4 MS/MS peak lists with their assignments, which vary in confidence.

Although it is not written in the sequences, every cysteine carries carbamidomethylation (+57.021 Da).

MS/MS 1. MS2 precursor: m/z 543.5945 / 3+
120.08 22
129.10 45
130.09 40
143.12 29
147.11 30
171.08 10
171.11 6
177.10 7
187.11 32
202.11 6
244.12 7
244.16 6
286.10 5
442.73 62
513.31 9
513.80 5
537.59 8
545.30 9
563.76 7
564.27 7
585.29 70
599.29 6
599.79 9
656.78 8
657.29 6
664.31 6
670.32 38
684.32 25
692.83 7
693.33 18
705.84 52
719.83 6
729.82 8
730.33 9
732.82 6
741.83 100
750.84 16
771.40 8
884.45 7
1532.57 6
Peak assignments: -
Peptide: unidentified

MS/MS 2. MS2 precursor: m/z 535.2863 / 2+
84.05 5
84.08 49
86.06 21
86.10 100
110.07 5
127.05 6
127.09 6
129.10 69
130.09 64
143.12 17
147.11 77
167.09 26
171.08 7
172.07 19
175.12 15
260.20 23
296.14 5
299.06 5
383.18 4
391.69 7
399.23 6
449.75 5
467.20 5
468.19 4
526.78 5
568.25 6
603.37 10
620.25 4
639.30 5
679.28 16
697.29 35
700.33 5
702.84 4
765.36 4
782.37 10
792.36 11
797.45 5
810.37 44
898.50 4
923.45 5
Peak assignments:
147.11  y1
260.20  y2
568.25  b5
697.29  b6
810.37  b7
129.10  y1-18
130.09  y1-17
679.28  b6-18
792.36  b7-18
782.37  a7
84.05  imm(E-18)
84.08  imm(K-17)
86.10  imm(L/I)
Peptide: SKS[Phospho]KGELLK (0.75) or S[Phospho]KSKGELLK (0.25)
The site of the modification is ambiguous.

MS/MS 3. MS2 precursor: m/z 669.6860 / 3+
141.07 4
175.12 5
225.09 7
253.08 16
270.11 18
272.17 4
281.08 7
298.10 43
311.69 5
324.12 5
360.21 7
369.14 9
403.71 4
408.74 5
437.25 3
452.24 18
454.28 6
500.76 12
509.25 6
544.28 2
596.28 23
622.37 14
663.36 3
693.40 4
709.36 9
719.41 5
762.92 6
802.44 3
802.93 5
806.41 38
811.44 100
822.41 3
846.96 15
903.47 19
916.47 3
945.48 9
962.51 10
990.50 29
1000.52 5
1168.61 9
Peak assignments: -
Peptide: not identified

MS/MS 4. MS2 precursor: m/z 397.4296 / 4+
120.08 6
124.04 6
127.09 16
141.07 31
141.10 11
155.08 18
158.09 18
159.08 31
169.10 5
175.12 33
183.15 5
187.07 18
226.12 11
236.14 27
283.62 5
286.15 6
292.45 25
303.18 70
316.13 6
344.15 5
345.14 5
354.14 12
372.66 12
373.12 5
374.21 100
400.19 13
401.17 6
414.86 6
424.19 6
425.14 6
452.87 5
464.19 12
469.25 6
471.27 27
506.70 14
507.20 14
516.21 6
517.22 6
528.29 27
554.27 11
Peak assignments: -
Peptide: no peptide assigned

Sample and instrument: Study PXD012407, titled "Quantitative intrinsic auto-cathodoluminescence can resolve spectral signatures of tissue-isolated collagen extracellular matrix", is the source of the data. The instrument was Q Exactive.